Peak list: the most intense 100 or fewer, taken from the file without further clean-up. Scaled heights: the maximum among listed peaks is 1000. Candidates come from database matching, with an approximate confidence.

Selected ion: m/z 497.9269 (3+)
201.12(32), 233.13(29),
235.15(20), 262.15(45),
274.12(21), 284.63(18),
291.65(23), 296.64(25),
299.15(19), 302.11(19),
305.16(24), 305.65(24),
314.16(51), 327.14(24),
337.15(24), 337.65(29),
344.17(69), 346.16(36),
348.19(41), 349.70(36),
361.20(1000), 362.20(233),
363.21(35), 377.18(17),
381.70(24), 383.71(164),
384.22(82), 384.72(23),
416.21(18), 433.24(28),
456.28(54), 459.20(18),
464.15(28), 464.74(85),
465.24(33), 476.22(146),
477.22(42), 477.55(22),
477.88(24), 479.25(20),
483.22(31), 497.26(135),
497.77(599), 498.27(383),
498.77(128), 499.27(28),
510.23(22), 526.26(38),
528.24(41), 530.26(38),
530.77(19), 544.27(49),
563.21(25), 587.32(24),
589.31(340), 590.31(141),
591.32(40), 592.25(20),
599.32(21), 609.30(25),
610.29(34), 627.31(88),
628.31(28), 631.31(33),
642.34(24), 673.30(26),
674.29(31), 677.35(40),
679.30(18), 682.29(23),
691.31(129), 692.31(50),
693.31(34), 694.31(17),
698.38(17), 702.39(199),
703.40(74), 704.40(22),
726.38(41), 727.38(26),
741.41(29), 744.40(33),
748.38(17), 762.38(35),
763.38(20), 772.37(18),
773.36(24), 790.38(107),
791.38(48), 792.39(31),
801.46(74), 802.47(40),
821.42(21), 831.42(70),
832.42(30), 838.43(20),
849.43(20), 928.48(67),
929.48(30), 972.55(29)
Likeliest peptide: VKDNSM(+15.99)VIIDWR
Match confidence: 99%
Modifications: oxidation on M6; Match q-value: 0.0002; From protein: Basic juvenile hormone-suppressible protein 1 (LOC113509921, A0A6J1WF64); Location: 208-219; Taxon: Galleria mellonella; Observed mass: 1490.759 Da; Residues whose order the peaks leave open: V1-S5, W11-R12
Peaks accounted for: 361.20 [y2], 476.22 [y3], 589.31 [y4], 702.39 [y5], 801.46 [y6], 544.27 [b5], 691.31 [b6], 346.16 [b6(2+)], 790.38 [b7], 344.17 [y2-17], 459.20 [y3-17], 526.26 [b5-18], 627.31 [b6-64], 673.30 [b6-18], 674.29 [b6-17], 337.15 [b6-18(2+)], 337.65 [b6-17(2+)], 726.38 [b7-64], 772.37 [b7-18], 762.38 [a7], 274.12 [internal-DW-28], 302.11 [internal-DW], 464.15 [internal-DNSM(+15.99)], 362.20 [y2 isotope], 363.21 [y2 2nd isotope], 477.22 [y3 isotope], 590.31 [y4 isotope], 591.32 [y4 2nd isotope], 628.31 [b6-64 isotope], 692.31 [b6 isotope], 693.31 [b6 2nd isotope], 694.31 [b6 3rd isotope], 703.40 [y5 isotope], 704.40 [y5 2nd isotope], 727.38 [b7-64 isotope], 791.38 [b7 isotope], 792.39 [b7 2nd isotope], 802.47 [y6 isotope]

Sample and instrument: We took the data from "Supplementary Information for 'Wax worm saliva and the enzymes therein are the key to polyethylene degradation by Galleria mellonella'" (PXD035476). The sample was prepared from Galleria mellonella. Sample conditions: material: saliva; time: larva; medium: beeswax. The enzyme used for digestion was trypsin. Instrument for these spectra: Q Exactive HF.